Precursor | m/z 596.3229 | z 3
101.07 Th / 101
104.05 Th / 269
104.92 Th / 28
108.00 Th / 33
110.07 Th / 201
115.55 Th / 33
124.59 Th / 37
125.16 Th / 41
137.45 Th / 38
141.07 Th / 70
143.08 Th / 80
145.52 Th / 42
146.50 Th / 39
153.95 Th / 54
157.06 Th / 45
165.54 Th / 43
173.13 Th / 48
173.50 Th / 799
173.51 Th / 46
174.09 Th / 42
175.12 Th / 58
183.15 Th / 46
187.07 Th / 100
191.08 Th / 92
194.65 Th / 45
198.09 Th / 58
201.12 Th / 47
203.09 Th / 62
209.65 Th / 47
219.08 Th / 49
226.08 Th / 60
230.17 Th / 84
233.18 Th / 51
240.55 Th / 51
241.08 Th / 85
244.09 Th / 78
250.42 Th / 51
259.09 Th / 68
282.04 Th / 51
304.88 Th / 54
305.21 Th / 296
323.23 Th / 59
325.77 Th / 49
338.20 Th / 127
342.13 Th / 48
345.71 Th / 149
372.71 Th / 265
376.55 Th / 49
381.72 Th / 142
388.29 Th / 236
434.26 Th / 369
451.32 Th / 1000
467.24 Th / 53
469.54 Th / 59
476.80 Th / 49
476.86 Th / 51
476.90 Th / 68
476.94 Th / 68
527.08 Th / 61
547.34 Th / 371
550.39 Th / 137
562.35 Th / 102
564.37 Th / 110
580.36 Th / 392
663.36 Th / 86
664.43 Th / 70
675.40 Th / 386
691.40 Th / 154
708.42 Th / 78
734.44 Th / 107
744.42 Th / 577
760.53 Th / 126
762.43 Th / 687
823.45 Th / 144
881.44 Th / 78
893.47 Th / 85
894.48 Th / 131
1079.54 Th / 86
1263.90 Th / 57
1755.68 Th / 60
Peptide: [TMTpro]-ELQSMADQEK[TMTpro] (confident)
Elemental formula: C63[13C]14H129N15[15N]4O26S
Theoretical neutral mass: 1785.9428 Da
Error: +2.3 ppm
Intensity explained: 56%
Protein match: Pyrroline-5-carboxylate reductase 2 (Pycr2, Q922Q4)
Protein positions: 267-276
Protein's organism: Mus musculus
Neutral mass: 1785.947 Da
Residues whose order the peaks leave open: none
Labelled peaks:
ion	m/z
imm Q	101.07
imm M	104.05
int(AD)	187.07
int(SM-CO)	191.08
int(MA)	203.09
int(SM)	219.08
int(DQ)	244.09
whole tag	305.21
y3-H2O++	345.71
b1+	434.26
y1+	451.32
b2+	547.34
y2-H2O+	562.35
y2+	580.36
b3+	675.40
y3-NH3+	691.40
y3+	708.42
a4+	734.44
b4-H2O+	744.42
b4+	762.43
y4+	823.45
b5+	893.47
y5+	894.48
b7+	1079.54

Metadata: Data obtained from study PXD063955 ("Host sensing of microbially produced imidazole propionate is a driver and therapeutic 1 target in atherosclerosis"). Species of origin: Mus musculus. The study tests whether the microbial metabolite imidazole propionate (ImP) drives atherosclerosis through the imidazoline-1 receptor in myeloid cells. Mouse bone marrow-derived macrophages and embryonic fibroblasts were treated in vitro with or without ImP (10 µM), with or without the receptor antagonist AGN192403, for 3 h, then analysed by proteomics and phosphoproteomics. Enzymatic digestion was performed using trypsin. Spectra were recorded on Orbitrap Fusion using HCD fragmentation.